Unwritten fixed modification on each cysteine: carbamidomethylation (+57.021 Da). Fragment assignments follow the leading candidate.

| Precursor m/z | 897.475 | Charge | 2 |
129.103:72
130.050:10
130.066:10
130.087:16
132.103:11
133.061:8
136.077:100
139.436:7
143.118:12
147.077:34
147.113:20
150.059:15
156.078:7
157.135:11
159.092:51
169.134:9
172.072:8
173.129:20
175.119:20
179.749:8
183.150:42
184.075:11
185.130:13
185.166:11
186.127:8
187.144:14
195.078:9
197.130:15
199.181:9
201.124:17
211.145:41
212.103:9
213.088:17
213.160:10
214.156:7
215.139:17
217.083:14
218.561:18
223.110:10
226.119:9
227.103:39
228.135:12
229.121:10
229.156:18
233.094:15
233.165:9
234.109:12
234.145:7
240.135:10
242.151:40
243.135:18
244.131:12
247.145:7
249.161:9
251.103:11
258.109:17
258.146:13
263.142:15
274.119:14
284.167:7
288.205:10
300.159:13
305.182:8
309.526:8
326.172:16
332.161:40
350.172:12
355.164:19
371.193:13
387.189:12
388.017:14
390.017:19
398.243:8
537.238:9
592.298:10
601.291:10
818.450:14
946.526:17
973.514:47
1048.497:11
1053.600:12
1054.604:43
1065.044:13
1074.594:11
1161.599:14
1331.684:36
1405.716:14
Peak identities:
| m/z | ion |
|---|---|
| 129.103 | y1-H2O |
| 130.087 | y1-NH3 |
| 136.077 | imm. Y |
| 147.113 | y1 |
| 223.110 | a2 |
| 233.094 | b2-H2O |
| 234.145 | y2 |
| 251.103 | b2 |
| 258.109 | int(GEA) |
| 300.159 | int(LGE) |
| 305.182 | y3 |
| 332.161 | b3-H2O |
| 350.172 | b3 |
| 371.193 | int(LGEA) |
| 592.298 | y6 |
| 946.526 | y9 |
| 1331.684 | y13 |
Proposed sequence: YSVLGEAQQILSEAASK
Match confidence: 99%
Other possibilities: none close
PTMs: none; Bonds covered: 8 of 16; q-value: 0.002; Protein match: Poly [ADP-ribose] polymerase (NEMVEDRAFT_v1g88355, A7RNW1); Termini: one end was not made by the enzyme

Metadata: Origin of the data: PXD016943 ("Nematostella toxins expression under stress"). Origin (species): Nematostella vectensis. Conditions of this sample: material: whole polyps (3 females pooled); strain: North Carolina population; treatment: control (20 °C, normal conditions). Protein cleavage by trypsin. Tandem mass spectra were obtained on Q Exactive by means of HCD fragmentation.